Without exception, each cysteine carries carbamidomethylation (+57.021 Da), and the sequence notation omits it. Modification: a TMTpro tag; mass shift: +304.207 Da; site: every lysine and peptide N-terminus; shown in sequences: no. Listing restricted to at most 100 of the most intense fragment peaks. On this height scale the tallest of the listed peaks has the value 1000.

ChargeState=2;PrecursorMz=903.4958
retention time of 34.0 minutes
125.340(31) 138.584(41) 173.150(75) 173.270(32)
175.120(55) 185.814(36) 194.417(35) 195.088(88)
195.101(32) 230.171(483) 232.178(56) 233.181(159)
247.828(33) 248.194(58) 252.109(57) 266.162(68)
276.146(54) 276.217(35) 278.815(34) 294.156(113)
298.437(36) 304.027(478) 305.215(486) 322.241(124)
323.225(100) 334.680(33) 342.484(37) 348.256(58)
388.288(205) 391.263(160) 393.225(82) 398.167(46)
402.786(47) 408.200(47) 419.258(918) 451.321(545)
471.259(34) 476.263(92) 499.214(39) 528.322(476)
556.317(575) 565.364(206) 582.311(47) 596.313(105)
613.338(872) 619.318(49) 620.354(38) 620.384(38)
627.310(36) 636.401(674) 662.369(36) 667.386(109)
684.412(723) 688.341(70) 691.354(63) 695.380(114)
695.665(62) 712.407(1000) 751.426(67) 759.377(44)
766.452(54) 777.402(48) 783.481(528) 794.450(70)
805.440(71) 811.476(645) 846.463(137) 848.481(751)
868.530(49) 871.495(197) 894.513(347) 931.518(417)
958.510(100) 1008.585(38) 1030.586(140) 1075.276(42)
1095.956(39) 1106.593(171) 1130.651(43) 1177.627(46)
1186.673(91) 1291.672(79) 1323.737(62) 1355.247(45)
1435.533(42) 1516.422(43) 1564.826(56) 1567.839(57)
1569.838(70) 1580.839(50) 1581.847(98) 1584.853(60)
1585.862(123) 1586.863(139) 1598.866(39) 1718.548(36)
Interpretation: NHGVVM(+15.99)PDANK [99%]
Theoretical neutral mass: 1804.9751 Da
Mass error: +1.1 ppm
Explained intensity: 70%
Bonds covered: 10 of 10
Source protein: Methylmalonate-semialdehyde/malonate-semialdehyde dehydrogenase [acylating], mitochondrial (Aldh6a1, Q02253)
Organism: Rattus norvegicus
Precursor neutral mass: 1804.977 Da
Marked peaks: int HG = 195.088; int HGV = 294.156; intact tag = 305.215; a1+ = 391.263; int HGVV = 393.225; int PDAN = 398.167; b1+ = 419.258; y1+ = 451.321; a2+ = 528.322; b2+ = 556.317; y2+ = 565.364; b3-NH3+ = 596.313; b3+ = 613.338; y3+ = 636.401; a4+ = 684.412; b4-NH3+ = 695.380; b4+ = 712.407; y4+ = 751.426; a5+ = 783.481; b5-NH3+ = 794.450; b5+ = 811.476; y5+ = 848.481; parent-CH4SO++ = 871.495; b6-CH4SO+ = 894.513; y6-CH4SO+ = 931.518; b6+ = 958.510; y7-CH4SO+ = 1030.586; b8-CH4SO+ = 1106.593; b9-CH4SO+ = 1177.627; y9-CH4SO+ = 1186.673; b10-CH4SO+ = 1291.672; y10-CH4SO+ = 1323.737

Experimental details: Sample organism: Rattus norvegicus. Recorded for this sample: strain: Wistar (RjHan:WI), male; material: liver; fraction: 1. Digestion of the proteins employed trypsin. Mass spectrometer: Q Exactive HF. Fragmentation method: HCD.